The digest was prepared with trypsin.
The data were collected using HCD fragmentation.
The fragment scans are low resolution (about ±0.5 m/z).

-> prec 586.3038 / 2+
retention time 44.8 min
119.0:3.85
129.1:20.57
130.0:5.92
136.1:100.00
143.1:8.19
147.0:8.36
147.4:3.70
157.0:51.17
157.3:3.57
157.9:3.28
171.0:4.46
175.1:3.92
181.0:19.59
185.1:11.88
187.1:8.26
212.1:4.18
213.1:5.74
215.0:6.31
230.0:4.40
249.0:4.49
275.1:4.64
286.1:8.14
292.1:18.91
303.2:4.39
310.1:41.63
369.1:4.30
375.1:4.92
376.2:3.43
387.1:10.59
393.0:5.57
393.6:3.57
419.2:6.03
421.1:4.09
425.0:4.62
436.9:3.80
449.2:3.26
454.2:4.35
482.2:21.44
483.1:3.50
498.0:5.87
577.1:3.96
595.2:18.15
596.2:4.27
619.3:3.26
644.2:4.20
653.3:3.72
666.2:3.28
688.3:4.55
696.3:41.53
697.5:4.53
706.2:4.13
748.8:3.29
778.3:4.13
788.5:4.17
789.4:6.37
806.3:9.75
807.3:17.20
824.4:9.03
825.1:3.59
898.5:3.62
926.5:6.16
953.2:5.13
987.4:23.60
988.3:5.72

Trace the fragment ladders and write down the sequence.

Charge 2+ and m/z 586.3038 put the neutral mass of the precursor at 1170.593 Da.

y ladder as read from the C-terminus, with water plus a proton (19.018) as the base:
y1 147.0: +128.0 = K/Q
y2 310.1: +163.1 = Y
y4 482.2: +172.1 = possibly A + T, or D + G (order not shown)
y5 595.2: +113.0 = L/I
y6 696.3: +101.1 = T
y7 824.4: +128.1 = K/Q
y8 987.4: +163.0 = Y
Going from the last y ion to the whole peptide (MH+): 184.2 = possibly A + L/I, or P + S (order not shown)

Together the steps give [184.2]Y(K/Q)TL[172.1]Y(K/Q), with each open stretch written as its mass. Read L as L or I.

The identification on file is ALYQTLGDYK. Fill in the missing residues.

AL accounts for the 184.2 gap (calc. 184.121).
GD accounts for the 172.1 gap (calc. 172.048).
Peptide mass: 1170.592 Da (calculated).

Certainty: 99%
Peak annotations:
  136.1 imm Y
  157.0 a2
  310.1 y2
  696.3 y6
  987.4 y8
  482.2 y4
  129.1 y1-H2O
  292.1 y2-H2O
  595.2 y5
  807.3 y7-NH3
  185.1 b2
  806.3 y7-H2O
  824.4 y7
  147.0 y1
  988.3 y8+i
  697.5 y6+i
  596.2 y5+i
  483.1 y4+i